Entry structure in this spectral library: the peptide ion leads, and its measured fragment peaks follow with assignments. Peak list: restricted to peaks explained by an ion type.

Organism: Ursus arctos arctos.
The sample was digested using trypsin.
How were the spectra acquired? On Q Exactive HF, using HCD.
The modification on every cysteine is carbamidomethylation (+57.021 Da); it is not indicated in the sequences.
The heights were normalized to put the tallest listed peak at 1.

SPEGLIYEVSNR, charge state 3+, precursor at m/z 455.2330
mz:102.055 int:0.22 [Imm-E]
mz:136.076 int:1.00 [Imm-Y]
mz:157.097 int:0.03 [a2]
mz:158.092 int:0.04 [y1-NH3]
mz:175.119 int:0.16 [y1]
mz:185.092 int:0.06 [b2]
mz:201.123 int:0.05 [internal-EV-CO]
mz:202.083 int:0.03 [internal-SN]
mz:227.102 int:0.07 [internal-PE]
mz:229.118 int:0.04 [internal-EV]
mz:265.118 int:0.07 [internal-YE-CO]
mz:272.134 int:0.05 [y2-NH3]
mz:284.124 int:0.09 [internal-PEG]
mz:289.161 int:0.07 [y2]
mz:293.112 int:0.09 [internal-YE]
mz:296.124 int:0.04 [b3-H2O]
mz:301.152 int:0.03 [internal-VSN]
mz:314.134 int:0.04 [b3]
mz:353.146 int:0.03 [b4-H2O]
mz:359.167 int:0.08 [y3-NH3]
mz:371.156 int:0.12 [b4]
mz:376.194 int:0.54 [y3]
mz:397.208 int:0.09 [internal-PEGL]
mz:458.241 int:0.03 [y4-NH3]
mz:466.229 int:0.10 [b5-H2O]
mz:475.262 int:0.56 [y4]
mz:484.240 int:0.28 [b5]
mz:510.291 int:0.04 [internal-PEGLI]
mz:569.332 int:0.09 [a6]
mz:579.315 int:0.07 [b6-H2O]
mz:586.294 int:0.14 [y5-H2O]
mz:597.325 int:0.15 [b6]
mz:604.305 int:0.34 [y5]
mz:760.386 int:0.03 [b7]
mz:767.369 int:0.13 [y6]
Reliability: 99%

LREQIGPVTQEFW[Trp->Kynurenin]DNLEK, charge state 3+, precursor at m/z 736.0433
mz:155.081 int:0.08 [internal-GP]
mz:169.134 int:0.21 [internal-PV-CO]
mz:197.128 int:0.05 [internal-PV]
mz:212.103 int:0.08 [internal-TQ-H2O]
mz:230.114 int:0.20 [internal-TQ]
mz:253.166 int:0.06 [b2-NH3]
mz:258.109 int:0.07 [internal-EQ]
mz:258.145 int:0.09 [y2-H2O]
mz:270.193 int:0.04 [b2]
mz:276.157 int:0.09 [y2]
mz:280.165 int:0.07 [internal-PVT-H2O]
mz:298.176 int:0.06 [internal-PVT]
mz:349.204 int:0.09 [b6++]
mz:355.198 int:0.04 [internal-GPVT]
mz:359.157 int:0.09 [internal-TQE]
mz:389.241 int:0.07 [y3]
mz:397.729 int:0.09 [b7++]
mz:488.782 int:0.04 [b9-H2O++]
mz:497.789 int:0.11 [b9++]
mz:503.283 int:0.20 [y4]
mz:527.293 int:0.24 [b4]
mz:597.777 int:0.05 [y9-H2O++]
mz:612.387 int:0.23 [a5]
mz:618.311 int:0.27 [y5]
mz:626.339 int:0.04 [b11++]
mz:640.378 int:0.36 [b5]
mz:669.406 int:0.07 [a6]
mz:697.400 int:1.00 [b6]
mz:791.355 int:0.13 [y6-NH3]
mz:808.385 int:0.32 [y6]
mz:865.526 int:0.49 [a8]
mz:893.522 int:0.57 [b8]
mz:955.453 int:0.52 [y7]
mz:966.577 int:0.09 [a9]
mz:976.559 int:0.15 [b9-H2O]
mz:994.570 int:0.18 [b9]
mz:1066.483 int:0.09 [y8-H2O]
mz:1084.496 int:0.36 [y8]
mz:1122.629 int:0.08 [b10]
mz:1195.529 int:0.15 [y9-NH3]
mz:1212.555 int:0.12 [y9]
mz:1251.671 int:0.11 [b11]
mz:1313.601 int:0.18 [y10]
Reliability: 90%